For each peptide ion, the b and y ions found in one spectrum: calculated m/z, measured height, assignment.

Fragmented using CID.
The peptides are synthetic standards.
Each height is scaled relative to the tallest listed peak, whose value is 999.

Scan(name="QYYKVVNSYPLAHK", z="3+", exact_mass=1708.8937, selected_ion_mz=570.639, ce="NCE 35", moz=np.array([283.1765, 284.1717, 292.1292, 341.6816, 355.2088, 364.7081, 391.2158, 408.2242, 448.2372, 455.1925, 465.2456, 468.2929, 491.7533, 514.7798, 564.3140, 565.3456, 583.2875, 621.8113, 628.3615, 678.3533, 682.3559, 709.8932, 713.8719, 728.4090, 781.4243, 782.4014, 791.4248, 815.4410, 895.4672, 929.4839, 982.4993, 1028.5524, 1127.6207, 1145.5626]), intensity=np.array([452, 214, 95, 12, 226, 167, 167, 143, 48, 48, 333, 178, 83, 357, 59, 999, 24, 24, 131, 48, 71, 606, 36, 345, 131, 702, 226, 440, 36, 369, 36, 95, 59, 36]), ann=["y5^2+", "y2", "b2", "b5^2+", "y3", "y6^2+", "b6^2+", "y7^2+", "b7^2+", "b3", "y8^2+", "y4", "b8^2+", "y9^2+", "y10^2+", "y5", "b4", "b10^2+", "y11^2+", "b11^2+", "b5", "y12^2+", "b12^2+", "y6", "b6", "b13^2+", "y13^2+", "y7", "b7", "y8", "b8", "y9", "y10", "b9"])

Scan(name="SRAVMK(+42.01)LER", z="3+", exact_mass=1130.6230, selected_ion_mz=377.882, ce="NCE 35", moz=np.array([175.1190, 209.1264, 244.1404, 273.1469, 294.1792, 304.1616, 315.1775, 358.1996, 359.6995, 414.2459, 417.2456, 444.7522, 479.2629, 545.2864, 587.3511, 715.3920, 718.3916]), intensity=np.array([40, 60, 20, 60, 150, 270, 10, 999, 210, 380, 659, 30, 60, 90, 170, 60, 20]), ann=["y1", "y3^2+", "b2", "b5^2+", "y4^2+", "y2", "b3", "b6^2+", "y5^2+", "b4", "y3", "y7^2+", "b8^2+", "b5", "y4", "b6", "y5"])

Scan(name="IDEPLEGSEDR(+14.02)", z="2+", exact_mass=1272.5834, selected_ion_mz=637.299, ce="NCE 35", moz=np.array([189.1346, 229.1183, 304.1616, 358.1609, 410.1958, 433.2041, 455.2137, 458.7222, 520.2361, 523.2435, 568.2977, 577.2576, 580.7570, 697.3403, 706.3002, 754.3618, 819.3843, 841.3938, 916.4371, 970.4364, 1045.4796, 1085.4634, 1160.5066]), intensity=np.array([20, 160, 40, 240, 30, 50, 40, 450, 70, 380, 90, 549, 40, 240, 250, 30, 60, 20, 999, 30, 100, 50, 30]), ann=["y1", "b2", "y2", "b3", "y7^2+", "y3", "b4", "y8^2+", "y4", "y9^2+", "b5", "y5", "y10^2+", "b6", "y6", "b7", "y7", "b8", "y8", "b9", "y9", "b10", "y10"])

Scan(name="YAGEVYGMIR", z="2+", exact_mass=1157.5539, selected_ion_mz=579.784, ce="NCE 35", moz=np.array([175.1190, 235.1077, 288.2030, 292.1292, 419.2435, 421.1718, 462.7340, 476.2650, 498.2526, 520.2402, 639.3283, 683.3035, 738.3967, 740.3250, 867.4393, 871.3655, 924.4608, 984.4495, 995.4979]), intensity=np.array([30, 270, 70, 60, 70, 290, 40, 430, 40, 380, 999, 200, 649, 60, 90, 60, 969, 80, 70]), ann=["y1", "b2", "y2", "b3", "y3", "b4", "y8^2+", "y4", "y9^2+", "b5", "y5", "b6", "y6", "b7", "y7", "b8", "y8", "b9", "y9"])

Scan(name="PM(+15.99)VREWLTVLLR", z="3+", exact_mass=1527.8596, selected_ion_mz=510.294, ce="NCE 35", moz=np.array([175.1190, 201.1472, 245.0954, 250.6361, 250.6814, 288.2030, 301.2052, 315.1574, 344.1638, 401.2871, 408.1971, 450.7869, 464.7391, 500.2650, 564.7972, 593.3588, 601.4032, 621.3392, 629.3076, 642.8929, 677.8812, 714.4872, 716.4106, 815.3868, 900.5665, 928.4709, 1029.5186]), intensity=np.array([145, 64, 64, 32, 16, 161, 64, 64, 32, 500, 306, 516, 628, 758, 451, 161, 999, 81, 177, 660, 32, 113, 403, 145, 16, 113, 16]), ann=["y1", "y3^2+", "b2", "b4^2+", "y4^2+", "y2", "y5^2+", "b5^2+", "b3", "y3", "b6^2+", "y7^2+", "b7^2+", "b4", "b9^2+", "y9^2+", "y5", "b10^2+", "b5", "y10^2+", "b11^2+", "y6", "y11^2+", "b6", "y7", "b7", "b8"])

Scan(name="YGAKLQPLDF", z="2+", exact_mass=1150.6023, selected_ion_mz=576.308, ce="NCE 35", moz=np.array([166.0863, 221.0921, 281.1132, 292.1292, 379.7134, 394.1973, 420.2242, 436.2554, 491.2500, 493.7689, 533.3082, 619.3086, 661.3668, 732.3926, 758.4196, 860.4876, 871.5036, 931.5247, 986.5306, 988.5462]), intensity=np.array([20, 30, 160, 10, 40, 10, 40, 90, 809, 999, 70, 50, 899, 20, 20, 30, 370, 30, 160, 20]), ann=["y1", "b2", "y2", "b3", "b7^2+", "y3", "b4", "b8^2+", "y4", "b9^2+", "b5", "y5", "b6", "y6", "b7", "y7", "b8", "y8", "b9", "y9"])

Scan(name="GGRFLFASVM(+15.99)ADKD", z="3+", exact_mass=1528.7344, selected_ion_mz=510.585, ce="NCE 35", moz=np.array([375.2083, 426.6920, 448.2038, 468.2585, 541.7762, 595.2392, 634.8082, 678.3722, 698.8557]), intensity=np.array([222, 111, 222, 333, 222, 444, 222, 111, 999]), ann=["b7^2+", "y8^2+", "y4", "b9^2+", "b10^2+", "y5", "b12^2+", "b6", "b13^2+"])

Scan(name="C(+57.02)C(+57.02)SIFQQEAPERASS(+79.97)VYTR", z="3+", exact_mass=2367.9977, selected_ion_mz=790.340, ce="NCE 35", moz=np.array([276.1666, 321.0686, 408.1006, 510.2371, 521.1847, 574.7584, 623.2848, 658.8033, 668.2531, 705.2968, 723.3246, 753.8268, 851.3832, 863.3658, 916.3606, 924.9174, 981.4595, 1019.4670, 1024.9755, 1053.4128, 1104.9908, 1124.4500, 1245.5624]), intensity=np.array([10, 70, 60, 40, 20, 30, 519, 340, 20, 50, 90, 50, 20, 30, 60, 999, 150, 10, 370, 20, 10, 40, 10]), ann=["y2", "b2", "b3", "y8^2+", "b4", "y9^2+", "y10^2+", "y11^2+", "b5", "y5", "y12^2+", "b12^2+", "y14^2+", "y7", "b15^2+", "y15^2+", "y16^2+", "y8", "y17^2+", "b8", "y18^2+", "b9", "y10"])